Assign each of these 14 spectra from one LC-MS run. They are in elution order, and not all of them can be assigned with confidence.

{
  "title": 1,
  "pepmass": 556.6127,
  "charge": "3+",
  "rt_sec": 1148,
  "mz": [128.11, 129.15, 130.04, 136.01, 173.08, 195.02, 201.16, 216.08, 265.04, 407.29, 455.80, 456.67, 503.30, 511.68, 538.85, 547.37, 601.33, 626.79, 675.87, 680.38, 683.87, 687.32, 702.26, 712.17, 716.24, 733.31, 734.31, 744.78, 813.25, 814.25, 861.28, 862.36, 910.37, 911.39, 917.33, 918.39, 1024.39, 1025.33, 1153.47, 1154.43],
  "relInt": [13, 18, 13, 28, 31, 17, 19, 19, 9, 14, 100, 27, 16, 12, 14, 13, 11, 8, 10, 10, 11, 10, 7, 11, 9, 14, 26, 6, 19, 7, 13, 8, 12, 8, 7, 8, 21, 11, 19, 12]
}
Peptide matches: {"VTTNVEYQDDVRTK": 0.99}
PTMs: none
Bond coverage: 8 of 13
Measured neutral mass: 1666.816 Da
Assignments:
ion	m/z
immonium Y	136.01
a2	173.08
b2	201.16
y11+++	455.80
y4	503.30
y5-NH3	601.33
y10++	626.79
y11++	683.87
y6-NH3	716.24
y6	733.31
y12++	734.31
y7	861.28
y7 M+1	862.36
b8-H2O	917.33
b8-NH3	918.39
y8	1024.39
y8 M+1	1025.33
y9	1153.47
y9 M+1	1154.43

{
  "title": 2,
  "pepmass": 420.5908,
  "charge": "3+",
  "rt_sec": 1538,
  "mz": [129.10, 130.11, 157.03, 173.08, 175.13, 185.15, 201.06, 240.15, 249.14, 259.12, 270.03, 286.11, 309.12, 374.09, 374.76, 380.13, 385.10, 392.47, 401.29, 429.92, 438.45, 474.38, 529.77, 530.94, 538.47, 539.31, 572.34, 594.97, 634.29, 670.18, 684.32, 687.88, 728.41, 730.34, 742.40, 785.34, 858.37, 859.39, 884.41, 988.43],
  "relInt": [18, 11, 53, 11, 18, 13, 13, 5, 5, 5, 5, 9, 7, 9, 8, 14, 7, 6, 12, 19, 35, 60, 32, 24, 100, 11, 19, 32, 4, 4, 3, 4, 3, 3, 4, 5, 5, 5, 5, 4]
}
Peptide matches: {"ALSISHLHLIR": 0.99}
PTMs: none
Bond coverage: 5 of 10
Measured neutral mass: 1258.751 Da
Assignments:
ion	m/z
y1-H2O or a2	157.03
y1	175.13
b2	185.15
y3++	201.06
y3	401.29
y7++	438.45
y9++ or y4	538.47
y10++	594.97

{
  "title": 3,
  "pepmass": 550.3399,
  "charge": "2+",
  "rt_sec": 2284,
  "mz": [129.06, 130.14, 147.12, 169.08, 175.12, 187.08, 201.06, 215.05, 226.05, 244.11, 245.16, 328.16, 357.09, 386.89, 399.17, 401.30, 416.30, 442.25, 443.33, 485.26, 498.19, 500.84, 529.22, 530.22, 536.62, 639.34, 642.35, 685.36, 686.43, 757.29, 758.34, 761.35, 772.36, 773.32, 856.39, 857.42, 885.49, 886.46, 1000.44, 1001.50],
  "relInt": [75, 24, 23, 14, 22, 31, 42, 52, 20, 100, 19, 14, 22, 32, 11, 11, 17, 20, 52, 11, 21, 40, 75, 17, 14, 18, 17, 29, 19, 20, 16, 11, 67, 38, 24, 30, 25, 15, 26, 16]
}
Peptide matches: {"VDISTVKIPK": 0.99}
PTMs: none
Bond coverage: 8 of 9
Measured neutral mass: 1098.665 Da
Assignments:
ion	m/z
y1-H2O	129.06
y1	147.12
a2	187.08
b2	215.05
y2-H2O	226.05
y2	244.11
b3	328.16
y3	357.09
y7++	386.89
y8++	443.33
y4	485.26
b5-H2O	498.19
y9++	500.84
y6	685.36
y7	772.36
y7 M+1	773.32
b8	856.39
y8	885.49
y8 M+1	886.46
y9	1000.44
y9 M+1	1001.50

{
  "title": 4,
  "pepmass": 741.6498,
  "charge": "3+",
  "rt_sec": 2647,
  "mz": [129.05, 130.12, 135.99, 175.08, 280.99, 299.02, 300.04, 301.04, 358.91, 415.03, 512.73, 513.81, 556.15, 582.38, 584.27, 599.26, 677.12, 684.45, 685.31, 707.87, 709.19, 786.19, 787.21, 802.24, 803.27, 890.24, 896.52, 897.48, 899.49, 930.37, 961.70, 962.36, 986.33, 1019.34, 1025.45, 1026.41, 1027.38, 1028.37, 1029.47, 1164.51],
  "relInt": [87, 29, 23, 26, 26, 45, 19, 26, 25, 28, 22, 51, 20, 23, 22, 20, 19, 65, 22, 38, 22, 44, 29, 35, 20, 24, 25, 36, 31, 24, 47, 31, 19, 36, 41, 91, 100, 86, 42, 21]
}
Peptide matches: {"YHTSQTGDEM[+15.9949]ASLTEYMSR": 0.99}
PTMs: oxidation on M10
Bond coverage: 8 of 18
Measured neutral mass: 2221.928 Da
Assignments:
ion	m/z
immonium Y	135.99
y1	175.08
b2	301.04
y4	556.15
b5-H2O	599.26
y6	786.19
y6 M+1	787.21
b8	890.24
y7	899.49
y17++	961.70
y8	986.33
b9	1019.34

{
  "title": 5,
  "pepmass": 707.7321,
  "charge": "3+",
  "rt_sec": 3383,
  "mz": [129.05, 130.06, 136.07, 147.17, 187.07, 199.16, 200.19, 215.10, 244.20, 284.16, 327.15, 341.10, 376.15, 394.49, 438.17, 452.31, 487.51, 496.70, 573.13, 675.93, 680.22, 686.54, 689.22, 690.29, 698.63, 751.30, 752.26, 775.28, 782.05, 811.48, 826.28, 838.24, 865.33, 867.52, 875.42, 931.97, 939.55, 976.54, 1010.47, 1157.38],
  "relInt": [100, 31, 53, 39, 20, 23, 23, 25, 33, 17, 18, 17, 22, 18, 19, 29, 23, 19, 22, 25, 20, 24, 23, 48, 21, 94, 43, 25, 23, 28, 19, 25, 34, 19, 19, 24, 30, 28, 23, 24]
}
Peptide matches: {"KSPINAGGTLAFVNPGLTVHK": 0.90}
PTMs: none
Bond coverage: 9 of 20
Measured neutral mass: 2120.174 Da
Assignments:
ion	m/z
y1-H2O	129.05
y1	147.17
y2	284.16
y7++	376.15
b11-H2O++	496.70
y13++	698.63
y7	751.30
y7 M+1	752.26
b9	826.28
y8	865.33
b10	939.55
b11	1010.47
b12	1157.38

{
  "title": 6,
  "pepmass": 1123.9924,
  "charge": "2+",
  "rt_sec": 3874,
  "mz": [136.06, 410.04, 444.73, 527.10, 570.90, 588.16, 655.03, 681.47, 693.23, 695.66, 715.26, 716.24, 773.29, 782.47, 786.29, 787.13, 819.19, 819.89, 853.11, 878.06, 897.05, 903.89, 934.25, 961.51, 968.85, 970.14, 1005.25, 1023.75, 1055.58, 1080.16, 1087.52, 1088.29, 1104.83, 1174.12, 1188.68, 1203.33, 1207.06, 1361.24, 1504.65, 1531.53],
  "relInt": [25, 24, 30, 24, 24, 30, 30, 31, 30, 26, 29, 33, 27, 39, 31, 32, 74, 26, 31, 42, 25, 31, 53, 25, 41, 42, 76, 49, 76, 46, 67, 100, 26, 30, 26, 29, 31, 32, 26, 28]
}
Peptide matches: {"MNTNSRTEAPTWAAQDSGFY": 0.90}
PTMs: none
Bond coverage: 7 of 19
Measured neutral mass: 2245.970 Da
Assignments:
ion	m/z
immonium Y	136.06
y5	588.16
b12++	695.66
y6	716.24
y7	787.13
b8	934.25
b9	1005.25
b11	1203.33
b14	1531.53

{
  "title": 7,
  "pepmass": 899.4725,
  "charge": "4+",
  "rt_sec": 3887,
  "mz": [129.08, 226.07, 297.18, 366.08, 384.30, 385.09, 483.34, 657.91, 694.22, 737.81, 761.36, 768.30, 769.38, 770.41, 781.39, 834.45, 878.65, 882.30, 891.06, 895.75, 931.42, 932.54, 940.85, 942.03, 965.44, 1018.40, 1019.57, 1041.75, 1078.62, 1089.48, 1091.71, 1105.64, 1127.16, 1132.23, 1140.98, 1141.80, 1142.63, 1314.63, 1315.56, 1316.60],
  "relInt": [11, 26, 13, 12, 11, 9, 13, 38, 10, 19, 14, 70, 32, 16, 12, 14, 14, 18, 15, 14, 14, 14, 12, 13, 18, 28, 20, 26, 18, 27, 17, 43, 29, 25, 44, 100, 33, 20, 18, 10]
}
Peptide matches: {"GQRLPQVSVLPQTHPLESNQAPQASYPANITPR": 0.90}
PTMs: none
Bond coverage: 9 of 32
Measured neutral mass: 3593.861 Da
Assignments:
ion	m/z
b9++	483.34
y12++	657.91
b7-H2O	761.36
y7	768.30
y7 M+1	769.38
y8	931.42
b17++	940.85
b9	965.44
y9	1018.40
y9 M+1	1019.57
b10	1078.62
y10	1089.48
b20++	1105.64
b21-H2O++	1132.23
b21++	1140.98
y12	1314.63

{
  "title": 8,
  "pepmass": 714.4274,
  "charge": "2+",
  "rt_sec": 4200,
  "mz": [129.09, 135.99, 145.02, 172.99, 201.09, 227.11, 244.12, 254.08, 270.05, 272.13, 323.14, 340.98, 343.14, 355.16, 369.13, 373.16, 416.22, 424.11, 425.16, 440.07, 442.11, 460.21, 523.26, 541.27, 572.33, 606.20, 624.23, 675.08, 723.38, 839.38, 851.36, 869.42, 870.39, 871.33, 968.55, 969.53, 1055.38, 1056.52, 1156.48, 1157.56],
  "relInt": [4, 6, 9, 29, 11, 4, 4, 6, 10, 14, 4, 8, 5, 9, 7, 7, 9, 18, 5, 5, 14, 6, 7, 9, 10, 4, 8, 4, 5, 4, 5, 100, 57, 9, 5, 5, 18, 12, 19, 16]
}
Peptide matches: {"TAVTSVPSIGVGIVK": 0.99}
PTMs: none
Bond coverage: 8 of 14
Measured neutral mass: 1426.840 Da
Assignments:
ion	m/z
y1-H2O	129.09
a2	145.02
b2	172.99
a3	244.12
b3-H2O	254.08
b3	272.13
y7++	343.14
b4-H2O	355.16
b4	373.16
y4	416.22
b5-H2O	442.11
b5	460.21
b6-H2O	541.27
y6	572.33
b9-NH3	839.38
y9-H2O	851.36
y9	869.42
y9 M+1	870.39
y10	968.55
y11	1055.38
y11 M+1	1056.52
y12	1156.48
y12 M+1	1157.56

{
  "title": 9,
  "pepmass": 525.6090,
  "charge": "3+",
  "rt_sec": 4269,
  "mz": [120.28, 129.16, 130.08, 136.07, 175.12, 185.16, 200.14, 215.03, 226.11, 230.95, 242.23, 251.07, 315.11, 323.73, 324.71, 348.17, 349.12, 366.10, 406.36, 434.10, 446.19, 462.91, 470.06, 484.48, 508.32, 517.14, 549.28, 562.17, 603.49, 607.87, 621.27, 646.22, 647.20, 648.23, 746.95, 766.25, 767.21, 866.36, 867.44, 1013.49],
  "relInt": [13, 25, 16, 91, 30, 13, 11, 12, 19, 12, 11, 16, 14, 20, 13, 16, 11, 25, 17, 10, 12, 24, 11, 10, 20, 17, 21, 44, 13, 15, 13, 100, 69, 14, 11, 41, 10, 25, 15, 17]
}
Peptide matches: {"HLDPVFGYPQFVR": 0.99}
PTMs: none
Bond coverage: 8 of 12
Measured neutral mass: 1573.805 Da
Assignments:
ion	m/z
immonium Y	136.07
y1	175.12
b2	251.07
y5++	323.73
b3-H2O	348.17
b3	366.10
y7++	434.10
y4	549.28
b5	562.17
y5	646.22
b7	766.25
b7 M+1	767.21
y7	866.36
y7 M+1	867.44
y8	1013.49

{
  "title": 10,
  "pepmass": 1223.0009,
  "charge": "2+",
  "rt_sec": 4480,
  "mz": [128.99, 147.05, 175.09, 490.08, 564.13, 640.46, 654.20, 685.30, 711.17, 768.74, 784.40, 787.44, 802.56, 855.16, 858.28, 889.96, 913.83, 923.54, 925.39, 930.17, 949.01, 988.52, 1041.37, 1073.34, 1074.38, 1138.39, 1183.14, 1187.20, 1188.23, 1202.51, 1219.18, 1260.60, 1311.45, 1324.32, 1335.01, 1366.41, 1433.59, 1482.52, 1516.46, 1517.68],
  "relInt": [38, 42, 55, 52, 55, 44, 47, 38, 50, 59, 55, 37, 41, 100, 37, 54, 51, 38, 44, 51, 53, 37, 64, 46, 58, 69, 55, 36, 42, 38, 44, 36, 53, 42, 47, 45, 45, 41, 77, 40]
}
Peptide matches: {"MGGSGYGTSMESINSMSGFSGMNR": 0.90}
PTMs: none
Bond coverage: 6 of 23
Measured neutral mass: 2443.987 Da
Assignments:
ion	m/z
y1	175.09
y5	564.13
y6 or b8	711.17
y8	855.16
y10	1073.34
y11	1187.20
y14	1516.46

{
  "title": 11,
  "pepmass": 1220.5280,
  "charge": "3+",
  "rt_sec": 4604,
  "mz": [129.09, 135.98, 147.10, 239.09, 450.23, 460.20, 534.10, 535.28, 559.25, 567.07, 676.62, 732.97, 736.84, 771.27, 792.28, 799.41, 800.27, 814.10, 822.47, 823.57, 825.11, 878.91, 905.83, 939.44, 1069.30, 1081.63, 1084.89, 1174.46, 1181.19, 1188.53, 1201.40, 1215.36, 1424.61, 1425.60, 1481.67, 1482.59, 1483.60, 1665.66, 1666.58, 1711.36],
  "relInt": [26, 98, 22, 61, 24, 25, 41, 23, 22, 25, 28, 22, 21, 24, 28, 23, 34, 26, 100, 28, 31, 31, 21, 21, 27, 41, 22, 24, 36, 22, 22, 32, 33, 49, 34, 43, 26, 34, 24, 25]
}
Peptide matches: {"GFGSFRFPAGGQSGAGPSPGAGGGSGGGHFTEEDDDLYG": 0.60}
Measured neutral mass: 3658.562 Da
Assignments:
ion	m/z
immonium Y	135.98
y2	239.09
b7	799.41
y15++	800.27
a9	939.44
b11	1081.63
b15	1424.61
b16	1481.67
b33++	1482.59
b18	1665.66
b18 M+1	1666.58
b37++	1711.36

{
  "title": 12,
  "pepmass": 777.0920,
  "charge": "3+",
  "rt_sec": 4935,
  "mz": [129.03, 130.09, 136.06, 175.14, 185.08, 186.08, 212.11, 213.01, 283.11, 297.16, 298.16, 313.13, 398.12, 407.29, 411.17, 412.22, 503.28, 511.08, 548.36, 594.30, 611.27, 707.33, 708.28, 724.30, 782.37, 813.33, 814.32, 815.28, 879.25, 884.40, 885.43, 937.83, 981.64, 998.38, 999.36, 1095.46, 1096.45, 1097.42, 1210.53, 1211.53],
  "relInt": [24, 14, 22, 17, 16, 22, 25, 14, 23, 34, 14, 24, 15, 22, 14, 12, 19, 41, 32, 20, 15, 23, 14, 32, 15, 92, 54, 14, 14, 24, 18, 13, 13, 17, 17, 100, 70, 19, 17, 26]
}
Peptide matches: {"QALLGQLPAQVDPNAPNVQVTR": 0.90}
PTMs: none
Bond coverage: 11 of 21
Measured neutral mass: 2328.254 Da
Assignments:
ion	m/z
y1	175.14
b3	313.13
y7++	407.29
b8++	411.17
y4	503.28
y10++	548.36
b6-NH3	594.30
b6	611.27
b7-NH3	707.33
b7-NH3 M+1	708.28
b7	724.30
y7	813.33
y7 M+1	814.32
y8	884.40
y9	998.38
y10	1095.46
y10 M+1	1096.45
y11	1210.53

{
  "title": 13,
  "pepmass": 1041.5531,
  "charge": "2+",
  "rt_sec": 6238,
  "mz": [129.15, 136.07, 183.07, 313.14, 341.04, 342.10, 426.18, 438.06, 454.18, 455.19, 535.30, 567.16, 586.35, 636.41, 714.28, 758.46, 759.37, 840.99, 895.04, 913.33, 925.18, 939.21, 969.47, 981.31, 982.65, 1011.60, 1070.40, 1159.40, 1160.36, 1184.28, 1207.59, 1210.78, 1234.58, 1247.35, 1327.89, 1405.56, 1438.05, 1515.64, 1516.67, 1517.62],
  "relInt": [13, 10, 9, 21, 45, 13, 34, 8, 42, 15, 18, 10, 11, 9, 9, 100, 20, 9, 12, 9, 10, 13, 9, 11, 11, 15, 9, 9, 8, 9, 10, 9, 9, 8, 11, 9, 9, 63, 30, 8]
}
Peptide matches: {"[-17.0265]-QTGAILPPSPQMEITPPPPK": 0.90}
PTMs: cyclisation to pyroglutamate on the N-terminus
Bond coverage: 6 of 19
Measured neutral mass: 2081.092 Da
Assignments:
ion	m/z
y1-H2O	129.15
a4	313.14
y3 or b4	341.04
a5	426.18
y4	438.06
b5	454.18
b5 M+1	455.19
y5	535.30
b6	567.16
y6	636.41
y14++	758.46
y11	1234.58
y14	1515.64
y14 M+1	1516.67

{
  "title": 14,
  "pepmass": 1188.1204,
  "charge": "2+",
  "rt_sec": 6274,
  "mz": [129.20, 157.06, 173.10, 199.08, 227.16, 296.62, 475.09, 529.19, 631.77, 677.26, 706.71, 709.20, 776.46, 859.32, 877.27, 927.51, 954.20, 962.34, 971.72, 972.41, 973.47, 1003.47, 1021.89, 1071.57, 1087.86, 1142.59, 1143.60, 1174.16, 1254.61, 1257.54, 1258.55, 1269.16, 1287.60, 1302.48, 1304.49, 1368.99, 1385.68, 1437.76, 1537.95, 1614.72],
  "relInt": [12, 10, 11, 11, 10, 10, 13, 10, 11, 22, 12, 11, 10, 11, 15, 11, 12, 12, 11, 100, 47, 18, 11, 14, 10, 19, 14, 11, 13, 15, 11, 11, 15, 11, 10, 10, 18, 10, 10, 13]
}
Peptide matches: {"LLEGDSFDLQDAVPVVTTQTVK": 0.90}
PTMs: none
Bond coverage: 9 of 21
Measured neutral mass: 2374.226 Da
Assignments:
ion	m/z
a2	199.08
b2	227.16
y4	475.09
y6	677.26
y7	776.46
b8-H2O	859.32
b8	877.27
a9	962.34
y9 or b9-H2O	972.41
y10	1071.57
y11	1142.59
y11 M+1	1143.60
y12	1257.54
y12 M+1	1258.55
b12	1304.49
y13	1385.68

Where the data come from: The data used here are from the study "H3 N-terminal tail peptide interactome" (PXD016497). Sample source (organism): Xenopus laevis. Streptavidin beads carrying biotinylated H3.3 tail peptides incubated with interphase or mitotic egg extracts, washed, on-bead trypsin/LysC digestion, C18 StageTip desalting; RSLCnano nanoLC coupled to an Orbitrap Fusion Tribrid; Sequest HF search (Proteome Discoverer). Recorded for this sample: material: egg extract; extract: biotinylated H3.3 N-terminal tail peptide pull-down, streptavidin beads. The peptides result from digestion with trypsin. Acquired with HCD fragmentation. Low-resolution MS/MS; allow 0.5 m/z on fragment masses.